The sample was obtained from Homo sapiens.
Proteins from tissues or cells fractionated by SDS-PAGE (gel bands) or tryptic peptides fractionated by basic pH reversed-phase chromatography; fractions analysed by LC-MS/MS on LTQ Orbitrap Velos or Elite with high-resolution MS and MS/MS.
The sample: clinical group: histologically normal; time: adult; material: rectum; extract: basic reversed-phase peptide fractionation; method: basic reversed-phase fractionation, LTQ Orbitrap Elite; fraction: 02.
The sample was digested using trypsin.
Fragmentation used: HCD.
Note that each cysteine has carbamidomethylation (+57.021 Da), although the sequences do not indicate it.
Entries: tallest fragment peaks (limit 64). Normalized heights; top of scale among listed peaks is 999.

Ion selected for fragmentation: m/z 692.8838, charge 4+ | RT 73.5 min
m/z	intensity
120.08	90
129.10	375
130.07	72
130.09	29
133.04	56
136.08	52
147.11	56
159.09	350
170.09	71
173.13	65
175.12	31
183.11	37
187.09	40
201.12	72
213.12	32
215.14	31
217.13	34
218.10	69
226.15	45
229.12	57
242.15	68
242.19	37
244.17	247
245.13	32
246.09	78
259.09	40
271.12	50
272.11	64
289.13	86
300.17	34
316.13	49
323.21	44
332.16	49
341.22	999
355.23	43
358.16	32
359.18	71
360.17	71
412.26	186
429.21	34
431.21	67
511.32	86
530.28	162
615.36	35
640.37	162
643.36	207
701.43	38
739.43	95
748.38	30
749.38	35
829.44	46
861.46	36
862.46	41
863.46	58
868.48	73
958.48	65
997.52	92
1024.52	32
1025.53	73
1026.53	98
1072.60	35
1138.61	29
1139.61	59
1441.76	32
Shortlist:
- CKAAVLWELKKPFSIEEVEVAPPK, probability 0.99
Intensity explained: 80%
Labelled peaks:
* 147.11 = y(1)
* 244.17 = y(2)
* 341.22 = y(3)
* 412.26 = y(4)
* 511.32 = y(5)
* 640.37 = y(6)
* 739.43 = y(7)
* 868.48 = y(8)
* 997.52 = y(9)
* 1441.76 = y(13)
* 289.13 = b(2)
* 360.17 = b(3)
* 431.21 = b(4)
* 530.28 = b(5)
* 643.36 = b(6)
* 829.44 = b(7)
* 958.48 = b(8)
* 129.10 = y(1)-18
* 130.09 = y(1)-17
* 226.15 = y(2)-18
* 323.21 = y(3)-18
* 271.12 = b(2)-18
* 272.11 = b(2)-17
* 133.04 = a(1)
* 615.36 = a(6)
* 173.13 = int(SI-28)
* 183.11 = int(SI-18)
* 201.12 = int(SI)
* 217.13 = int(PF-28)
* 229.12 = int(EV)
* 242.15 = int(AAV)
* 242.19 = int(LK)
* 245.13 = int(PF)
* 259.09 = int(EE)
* 300.17 = int(LW)
* 316.13 = int(WE)
* 332.16 = int(PFS)
* 355.23 = int(AAVL)
* 358.16 = int(EEV)
* 429.21 = int(LWE)
* 120.08 = Imm-F
* 159.09 = Imm-W